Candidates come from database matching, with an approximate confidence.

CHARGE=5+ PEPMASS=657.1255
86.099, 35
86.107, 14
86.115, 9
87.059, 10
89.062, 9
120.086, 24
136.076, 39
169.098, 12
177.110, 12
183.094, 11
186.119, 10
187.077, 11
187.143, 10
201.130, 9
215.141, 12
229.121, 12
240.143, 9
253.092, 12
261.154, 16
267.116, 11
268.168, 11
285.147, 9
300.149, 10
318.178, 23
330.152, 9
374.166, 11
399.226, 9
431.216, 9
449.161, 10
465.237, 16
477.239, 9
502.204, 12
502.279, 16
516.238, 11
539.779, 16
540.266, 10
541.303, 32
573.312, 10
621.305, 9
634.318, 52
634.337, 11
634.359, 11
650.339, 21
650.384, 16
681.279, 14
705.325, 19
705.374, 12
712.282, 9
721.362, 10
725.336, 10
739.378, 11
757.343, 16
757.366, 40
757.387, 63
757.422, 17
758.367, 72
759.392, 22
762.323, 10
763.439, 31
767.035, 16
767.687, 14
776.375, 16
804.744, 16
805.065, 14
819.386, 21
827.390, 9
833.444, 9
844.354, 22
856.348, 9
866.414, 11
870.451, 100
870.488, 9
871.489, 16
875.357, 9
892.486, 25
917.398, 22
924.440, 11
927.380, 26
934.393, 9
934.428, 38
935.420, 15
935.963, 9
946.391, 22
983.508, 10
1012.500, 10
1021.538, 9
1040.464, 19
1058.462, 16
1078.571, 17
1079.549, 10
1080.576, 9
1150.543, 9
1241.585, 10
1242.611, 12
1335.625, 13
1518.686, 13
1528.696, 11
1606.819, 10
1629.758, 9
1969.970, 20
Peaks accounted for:
y3: 261.15
y4: 318.18
y5: 465.24
y7: 763.44
y8: 892.49
y9: 1021.54
y10: 1078.57
y10++: 539.78
y11++: 621.31
y14+++: 540.27
y16++: 935.96
y20+++: 767.04
y21+++: 804.74
b5: 541.30
b7: 757.39
b8: 870.45
b7-H2O: 739.38
b18-NH3++: 1012.50
imm(L/I): 86.10
imm(Y): 136.08
Rank 1: VRLGDTDLIAEVEHDYTIYGEELK[Carbamidomethyl]FGGGK (prob. 65%)
Observed mass: 3280.591 Da

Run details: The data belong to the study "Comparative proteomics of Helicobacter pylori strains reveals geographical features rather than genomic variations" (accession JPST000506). Experimental condition: organism: Helicobacter pylori. The proteins had been digested by trypsin.